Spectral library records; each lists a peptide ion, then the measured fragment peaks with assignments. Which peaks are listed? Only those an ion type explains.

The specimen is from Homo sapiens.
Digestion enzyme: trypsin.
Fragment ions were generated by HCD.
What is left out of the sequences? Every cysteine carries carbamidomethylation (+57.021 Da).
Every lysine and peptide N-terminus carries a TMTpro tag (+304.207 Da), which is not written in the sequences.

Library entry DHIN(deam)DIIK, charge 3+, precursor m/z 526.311
279.1531 : 350 b_2(2+)
305.2132 : 187 intact tag
393.2086 : 168 b_4(2+)
420.2400 : 985 b_1
450.7214 : 331 b_5(2+)
451.3184 : 620 y_1
529.3026 : 250 a_2
557.2985 : 999 b_2
564.4023 : 433 y_2
677.4869 : 158 y_3
792.5124 : 176 y_4
907.5386 : 159 y_5
Probability: 0.99